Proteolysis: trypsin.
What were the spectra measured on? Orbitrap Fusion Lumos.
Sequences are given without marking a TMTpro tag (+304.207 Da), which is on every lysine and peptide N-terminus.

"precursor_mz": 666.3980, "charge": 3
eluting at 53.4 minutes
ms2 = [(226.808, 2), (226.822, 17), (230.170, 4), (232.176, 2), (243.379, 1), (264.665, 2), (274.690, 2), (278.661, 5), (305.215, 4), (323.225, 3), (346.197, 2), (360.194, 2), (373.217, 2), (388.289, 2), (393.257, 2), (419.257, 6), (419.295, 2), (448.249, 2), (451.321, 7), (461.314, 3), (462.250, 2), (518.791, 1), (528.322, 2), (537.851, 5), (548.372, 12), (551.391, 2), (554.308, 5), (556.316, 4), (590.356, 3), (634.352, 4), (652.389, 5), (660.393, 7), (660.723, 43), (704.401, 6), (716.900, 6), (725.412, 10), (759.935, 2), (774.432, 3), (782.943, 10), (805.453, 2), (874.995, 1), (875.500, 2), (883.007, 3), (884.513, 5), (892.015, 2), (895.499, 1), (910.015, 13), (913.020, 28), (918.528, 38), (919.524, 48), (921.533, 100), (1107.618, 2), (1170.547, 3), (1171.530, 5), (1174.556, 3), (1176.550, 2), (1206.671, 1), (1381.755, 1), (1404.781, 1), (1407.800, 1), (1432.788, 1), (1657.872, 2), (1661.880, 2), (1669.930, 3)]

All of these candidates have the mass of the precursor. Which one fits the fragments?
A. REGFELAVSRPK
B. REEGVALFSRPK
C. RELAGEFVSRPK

A = REGFELAVSRPK. Matched b and y fragment ions: 12 for A, 9 for B and 10 for C.

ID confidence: 99%
Interpreted peaks: 274.690 is y_2^2 | 305.215 is cleaved tag | 451.321 is y_1 | 461.314 is b_1 | 462.250 is b_5^2 | 518.791 is b_6^2 | 537.851 is y_7^2 | 548.372 is y_2 | 554.308 is b_7^2 | 590.356 is b_2 | 660.393 is prec-H2O^3 | 660.723 is prec-NH3^3 | 716.900 is b_10-NH3^2 | 725.412 is b_10^2 | 759.935 is y_11-H2O^2 | 1107.618 is b_7 | 1206.671 is b_8 | 1432.788 is b_10-NH3